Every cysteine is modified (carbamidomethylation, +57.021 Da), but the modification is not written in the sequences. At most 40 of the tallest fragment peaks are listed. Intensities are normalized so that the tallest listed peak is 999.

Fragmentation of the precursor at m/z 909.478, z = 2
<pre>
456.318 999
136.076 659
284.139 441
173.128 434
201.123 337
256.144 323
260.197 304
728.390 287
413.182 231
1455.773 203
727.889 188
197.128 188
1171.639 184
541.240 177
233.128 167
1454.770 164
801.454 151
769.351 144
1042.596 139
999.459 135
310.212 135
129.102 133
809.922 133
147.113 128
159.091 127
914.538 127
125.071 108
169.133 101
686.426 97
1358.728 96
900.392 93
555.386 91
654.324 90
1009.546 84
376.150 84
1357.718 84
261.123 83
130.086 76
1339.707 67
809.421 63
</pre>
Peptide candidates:
  SIYPWEQLDMVPVLK [very strong, 99%]
Mods: none
Elemental formula: C86H132N18O23S
Calculated monoisotopic mass: 1816.9433 Da
Intensity explained: 92%
Bonds covered: 12 of 14
Organism: Coprothermobacter proteolyticus
Measured neutral mass: 1816.941 Da
Order not fixed by the main ion series: S1-I2, P12-V13
Interpreted peaks: 456.32 (y4), 136.08 (Imm-Y), 284.14 (int(PW)), 173.13 (a2), 201.12 (b2), 256.14 (int(PW-CO)), 260.20 (y2), 728.39 (y12 2+ 13C), 413.18 (int(PWE)), 1455.77 (y12 13C), 727.89 (y12 2+), 197.13 (int(VP)), 1171.64 (y10), 541.24 (int(PWEQ)), 233.13 (int(YP-CO)), 1454.77 (y12), 801.45 (y7), 769.35 (int(PWEQLD)), 1042.60 (y9), 310.21 (int(PVL)), 129.10 (y1-H2O), 147.11 (y1), 159.09 (Imm-W), 914.54 (y8), 169.13 (int(VP-CO)), 686.43 (y6), 1358.73 (y11 13C), 555.39 (y5), 654.32 (int(PWEQL)), 1357.72 (y11), 261.12 (int(YP)), 130.09 (y1-NH3), 1339.71 (y11-H2O), 809.42 (y13 2+)

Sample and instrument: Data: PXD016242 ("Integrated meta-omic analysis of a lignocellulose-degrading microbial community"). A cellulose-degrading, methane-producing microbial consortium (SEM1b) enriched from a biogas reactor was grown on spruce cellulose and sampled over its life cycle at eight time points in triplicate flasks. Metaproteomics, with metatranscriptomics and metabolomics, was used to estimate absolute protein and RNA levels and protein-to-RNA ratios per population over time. Sample details: organism: SEM1b microbial consortium (Ruminiclostridium thermocellum, Coprothermobacter proteolyticus, Methanothermobacter thermautotrophicus and others); material: cells from culture; medium: spruce cellulose medium; time: 13 h. Digestion was done with trypsin. The peptide ions were fragmented by HCD; the mass spectrometer was Q Exactive.